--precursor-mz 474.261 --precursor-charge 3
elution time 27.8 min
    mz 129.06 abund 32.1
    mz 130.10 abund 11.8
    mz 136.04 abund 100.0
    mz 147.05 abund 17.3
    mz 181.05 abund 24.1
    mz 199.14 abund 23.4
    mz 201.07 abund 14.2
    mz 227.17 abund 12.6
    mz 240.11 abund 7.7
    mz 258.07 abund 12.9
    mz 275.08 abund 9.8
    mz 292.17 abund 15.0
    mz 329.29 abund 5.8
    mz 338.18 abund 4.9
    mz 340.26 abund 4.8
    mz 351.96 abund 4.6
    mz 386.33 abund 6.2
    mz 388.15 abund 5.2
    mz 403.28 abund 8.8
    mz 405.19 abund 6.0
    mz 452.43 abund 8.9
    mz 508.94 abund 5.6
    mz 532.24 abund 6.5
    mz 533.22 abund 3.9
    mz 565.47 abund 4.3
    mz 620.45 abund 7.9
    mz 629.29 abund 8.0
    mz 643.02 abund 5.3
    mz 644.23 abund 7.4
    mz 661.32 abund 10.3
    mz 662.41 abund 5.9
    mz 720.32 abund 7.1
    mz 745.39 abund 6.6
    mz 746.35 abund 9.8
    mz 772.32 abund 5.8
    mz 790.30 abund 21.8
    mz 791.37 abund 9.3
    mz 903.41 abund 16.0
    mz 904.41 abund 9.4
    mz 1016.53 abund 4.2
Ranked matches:
1) YQLLIEEEKQK, 99%
PTMs: none
Molecular formula: C64H105N15O21
Calculated mass: 1419.7609 Da
Backbone bonds with an ion: 9 of 10
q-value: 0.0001
Assignments: 129.06: y1-H2O | 136.04: immonium Y | 147.05: y1 | 258.07: y2-NH3 | 275.08: y2 | 292.17: b2 | 388.15: b3-NH3 | 403.28: y3 | 405.19: b3 | 452.43: y7++ | 508.94: y8++ | 532.24: y4 | 620.45: y10-H2O++ | 644.23: y5-NH3 | 661.32: y5 | 772.32: y6-H2O | 790.30: y6 | 791.37: y6 M+1 | 903.41: y7 | 904.41: y7 M+1 | 1016.53: y8

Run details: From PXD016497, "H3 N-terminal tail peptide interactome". Taxon: Xenopus laevis. Experimental condition: material: egg extract; extract: biotinylated H3.3 N-terminal tail peptide pull-down, streptavidin beads. Protease: trypsin. Fragmentation was carried out by HCD, with Orbitrap Fusion as the instrument. Fragment m/z values are accurate only to about 0.5.